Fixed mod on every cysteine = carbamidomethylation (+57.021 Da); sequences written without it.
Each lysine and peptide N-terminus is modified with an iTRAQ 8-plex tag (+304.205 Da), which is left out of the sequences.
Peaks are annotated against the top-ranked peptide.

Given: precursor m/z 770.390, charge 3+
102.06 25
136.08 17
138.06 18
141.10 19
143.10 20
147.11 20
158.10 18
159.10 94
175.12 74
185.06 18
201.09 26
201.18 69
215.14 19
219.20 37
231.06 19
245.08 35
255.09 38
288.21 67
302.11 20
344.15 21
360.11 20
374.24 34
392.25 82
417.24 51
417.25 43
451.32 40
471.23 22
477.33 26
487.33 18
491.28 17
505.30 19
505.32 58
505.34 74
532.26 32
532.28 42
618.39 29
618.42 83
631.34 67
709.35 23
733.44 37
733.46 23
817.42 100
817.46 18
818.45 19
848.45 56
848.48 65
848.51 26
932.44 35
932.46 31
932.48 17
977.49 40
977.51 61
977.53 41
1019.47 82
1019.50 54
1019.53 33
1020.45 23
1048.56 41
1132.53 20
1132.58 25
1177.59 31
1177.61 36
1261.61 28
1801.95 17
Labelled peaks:
175.12 y(1)
288.21 y(2)
417.24 y(3)
532.28 y(4)
631.34 y(5)
817.42 y(6)
932.44 y(7)
1019.47 y(8)
1132.58 y(9)
1261.61 y(10)
392.25 b(1)
505.32 b(2)
618.42 b(3)
733.44 b(4)
848.48 b(5)
977.51 b(6)
1048.56 b(7)
1177.59 b(8)
477.33 a(2)
201.09 internal-EA
231.06 internal-DD
245.08 internal-DE
302.11 internal-DW
344.15 internal-IDD
360.11 internal-DDE
102.06 E immonium
Leading candidate: SLIDDEAELSDWVDEIR
How sure: 99%
Also possible: n/a
PTMs: only the fixed ones
Formula: C93[13C]7H157N24[15N]O37
Calculated monoisotopic mass: 2308.1377 Da
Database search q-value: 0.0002

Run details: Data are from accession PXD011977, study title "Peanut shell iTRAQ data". Source species: Arachis hypogaea. The protease here was trypsin. Which instrument? TripleTOF 5600.